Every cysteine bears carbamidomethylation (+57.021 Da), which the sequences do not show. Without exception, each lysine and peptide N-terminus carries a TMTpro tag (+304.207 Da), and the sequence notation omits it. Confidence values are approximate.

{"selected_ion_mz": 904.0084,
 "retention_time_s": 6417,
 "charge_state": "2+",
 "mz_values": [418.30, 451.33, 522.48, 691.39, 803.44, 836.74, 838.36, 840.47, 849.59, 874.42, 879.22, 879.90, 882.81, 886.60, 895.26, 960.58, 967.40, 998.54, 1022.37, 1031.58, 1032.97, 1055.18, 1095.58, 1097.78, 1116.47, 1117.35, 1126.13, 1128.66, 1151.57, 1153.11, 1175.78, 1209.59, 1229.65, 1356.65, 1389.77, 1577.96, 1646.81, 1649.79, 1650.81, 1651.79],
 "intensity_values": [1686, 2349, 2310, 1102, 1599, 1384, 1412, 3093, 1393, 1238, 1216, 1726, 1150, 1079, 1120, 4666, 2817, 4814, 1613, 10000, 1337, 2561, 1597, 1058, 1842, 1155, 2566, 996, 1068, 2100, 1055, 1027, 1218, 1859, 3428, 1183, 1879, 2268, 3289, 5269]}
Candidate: ICLFEGANFK, 99%
Modified residues: only the fixed ones | Chemical formula: C71[13C]14H133N15[15N]4O21S | Precursor mass error: +1.5 ppm | Matched intensity: 30% | Backbone bonds with an ion: 8 of 9 | Species: Mus musculus
Peaks accounted for:
  418.30 b1
  451.33 y1
  691.39 b3
  838.36 b4
  840.47 y5
  895.26 prec-H2O++
  967.40 b5
  1095.58 b7
  1116.47 y7
  1117.35 y7 isotope
  1209.59 b8
  1229.65 y8
  1356.65 b9
  1389.77 y9

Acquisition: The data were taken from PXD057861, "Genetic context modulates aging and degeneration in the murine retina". The sample was prepared from Mus musculus. Conditions of this sample: material: retina; mixed conditions: nine mouse strains at 4, 12 and 18 months, both sexes, plus pooled carrier channel. The protein sample was treated with trypsin for digestion. Spectra from Orbitrap Eclipse, fragmentation method CID. Fragments were measured at unit resolution, so match them within 0.5 m/z.